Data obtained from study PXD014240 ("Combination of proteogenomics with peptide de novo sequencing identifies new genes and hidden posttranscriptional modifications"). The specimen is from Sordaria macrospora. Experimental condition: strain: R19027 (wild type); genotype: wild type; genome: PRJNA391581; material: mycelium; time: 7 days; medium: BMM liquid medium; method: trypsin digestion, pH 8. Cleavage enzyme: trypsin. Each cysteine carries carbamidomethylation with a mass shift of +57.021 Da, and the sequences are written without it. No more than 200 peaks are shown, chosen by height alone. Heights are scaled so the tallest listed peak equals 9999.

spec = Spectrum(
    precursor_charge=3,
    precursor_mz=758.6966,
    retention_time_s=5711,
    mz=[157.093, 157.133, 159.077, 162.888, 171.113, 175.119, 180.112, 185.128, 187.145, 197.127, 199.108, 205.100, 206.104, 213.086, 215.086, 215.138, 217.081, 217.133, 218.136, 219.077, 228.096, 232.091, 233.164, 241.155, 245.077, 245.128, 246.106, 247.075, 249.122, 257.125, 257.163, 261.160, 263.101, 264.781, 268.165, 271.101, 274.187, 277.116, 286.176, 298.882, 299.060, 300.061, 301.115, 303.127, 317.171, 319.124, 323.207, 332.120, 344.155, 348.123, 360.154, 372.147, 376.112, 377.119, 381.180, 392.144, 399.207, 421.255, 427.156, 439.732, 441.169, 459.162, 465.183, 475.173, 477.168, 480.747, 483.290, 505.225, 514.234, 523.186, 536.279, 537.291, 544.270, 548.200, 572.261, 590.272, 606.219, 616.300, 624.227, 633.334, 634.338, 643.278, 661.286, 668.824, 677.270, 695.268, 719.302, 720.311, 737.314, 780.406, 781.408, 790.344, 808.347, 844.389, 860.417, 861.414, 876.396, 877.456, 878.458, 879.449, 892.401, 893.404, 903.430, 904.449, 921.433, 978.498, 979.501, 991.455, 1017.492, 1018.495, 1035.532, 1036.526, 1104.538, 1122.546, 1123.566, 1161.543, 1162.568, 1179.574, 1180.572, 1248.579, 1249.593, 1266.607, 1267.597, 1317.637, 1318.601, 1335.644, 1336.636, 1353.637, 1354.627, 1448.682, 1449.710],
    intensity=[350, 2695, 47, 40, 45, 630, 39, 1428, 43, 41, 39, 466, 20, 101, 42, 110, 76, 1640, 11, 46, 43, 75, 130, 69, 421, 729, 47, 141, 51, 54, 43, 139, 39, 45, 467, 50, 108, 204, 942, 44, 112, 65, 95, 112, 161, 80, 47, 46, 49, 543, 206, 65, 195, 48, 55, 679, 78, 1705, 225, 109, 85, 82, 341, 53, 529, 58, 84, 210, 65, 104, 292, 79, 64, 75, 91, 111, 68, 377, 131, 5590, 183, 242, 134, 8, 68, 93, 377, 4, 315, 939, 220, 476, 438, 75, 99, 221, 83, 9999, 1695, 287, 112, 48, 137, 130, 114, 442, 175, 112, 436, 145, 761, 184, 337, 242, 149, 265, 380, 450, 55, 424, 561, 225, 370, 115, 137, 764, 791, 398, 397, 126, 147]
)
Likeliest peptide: AITMDEFLSSGSGTPFPDFVR
Confidence in the match: 99%
Modified residues: none; Chemical formula: C102H152N24O33S; Matched intensity: 83%; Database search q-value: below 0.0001; Protein match: Acetoacetyl-CoA synthetase (SMACR_04065, A0A8S8ZZH3); Location: 330-350; Organism: Sordaria macrospora; Precursor neutral mass: 2273.068 Da; Order not shown by the fragments: A1-I2, M4-E6
Ions assigned:
m/z 157.133: a2
m/z 159.077: int(GT)
m/z 171.113: int(TP-CO)
m/z 175.119: y1
m/z 185.128: b2
m/z 187.145: int(IT-CO)
m/z 197.127: int(IT-H2O)
m/z 199.108: int(TP)
m/z 213.086: int(PD)
m/z 215.138: int(IT)
m/z 217.081: int(DE-CO)
m/z 217.133: int(PF-CO)
m/z 218.136: int(PF-CO) isotope
m/z 219.077: int(MD-CO)
m/z 228.096: int(SGT-H2O)
m/z 232.091: int(SSG)
m/z 233.164: int(FL-CO)
m/z 245.077: int(DE)
m/z 245.128: int(PF)
m/z 246.106: int(SGT)
m/z 247.075: int(MD)
m/z 249.122: int(EF-CO)
m/z 257.163: y2-NH3
m/z 261.160: int(FL)
m/z 263.101: int(DF)
m/z 268.165: b3-H2O
m/z 274.187: y2
m/z 277.116: int(EF)
m/z 286.176: b3
m/z 303.127: int(GSGT)
m/z 317.171: y5++
m/z 319.124: int(SSGS)
m/z 348.123: int(TMD)
m/z 360.154: int(FPD)
m/z 392.144: int(DEF)
m/z 399.207: b4-H2O
m/z 421.255: y3
m/z 480.747: y8-H2O++
m/z 505.225: int(DEFL)
m/z 514.234: b5-H2O
m/z 523.186: int(MDEF)
m/z 536.279: y4
m/z 616.300: y5-NH3
m/z 633.334: y5
m/z 634.338: y5 isotope
m/z 643.278: b6-H2O
m/z 661.286: b6
m/z 780.406: y6
m/z 781.408: y6 isotope
m/z 790.344: b7-H2O
m/z 808.347: b7
m/z 860.417: y7-NH3
m/z 877.456: y7
m/z 878.458: y7 isotope
m/z 903.430: b8-H2O
m/z 921.433: b8
m/z 978.498: y8
m/z 979.501: y8 isotope
m/z 1035.532: y9
m/z 1036.526: y9 isotope
m/z 1104.538: y10-H2O
m/z 1122.546: y10
m/z 1179.574: y11
m/z 1180.572: y11 isotope
m/z 1248.579: y12-H2O
m/z 1249.593: y12-NH3
m/z 1266.607: y12
m/z 1335.644: y13-H2O
m/z 1336.636: y13-H2O isotope
m/z 1353.637: y13
m/z 1449.710: y14-NH3